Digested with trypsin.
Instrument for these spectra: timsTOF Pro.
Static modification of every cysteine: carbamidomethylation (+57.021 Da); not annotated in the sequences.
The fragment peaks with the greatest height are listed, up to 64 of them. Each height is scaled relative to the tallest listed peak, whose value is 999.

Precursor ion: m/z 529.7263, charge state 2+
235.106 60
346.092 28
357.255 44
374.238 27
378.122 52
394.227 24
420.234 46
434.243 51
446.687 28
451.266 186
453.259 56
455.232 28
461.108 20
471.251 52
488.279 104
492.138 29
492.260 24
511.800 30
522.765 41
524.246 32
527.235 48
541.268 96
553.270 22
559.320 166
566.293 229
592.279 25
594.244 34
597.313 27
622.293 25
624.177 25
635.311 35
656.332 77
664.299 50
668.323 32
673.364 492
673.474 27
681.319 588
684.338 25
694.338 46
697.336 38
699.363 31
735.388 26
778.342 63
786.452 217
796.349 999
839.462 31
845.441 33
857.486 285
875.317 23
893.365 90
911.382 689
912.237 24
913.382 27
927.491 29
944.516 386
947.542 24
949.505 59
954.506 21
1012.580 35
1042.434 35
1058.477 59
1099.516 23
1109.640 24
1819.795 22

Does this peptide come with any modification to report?
Yes, it bears deamidation on N4.

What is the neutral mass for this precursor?
(m/z − 1.00728) × 2 = 1057.438 Da.

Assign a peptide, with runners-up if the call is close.
FDDN[+0.9840]DYLR (prob. 0.99)

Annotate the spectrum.
y3 at 451.266; y4 at 566.293; y5 at 681.319; y6 at 796.349; y7 at 911.382; y3-NH3 at 434.243; y5-NH3 at 664.299; y6-H2O at 778.342; y7-H2O at 893.365; a2 at 235.106

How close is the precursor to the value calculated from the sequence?
Taking 529.7249 as the calculated m/z, the error equals +2.6 ppm.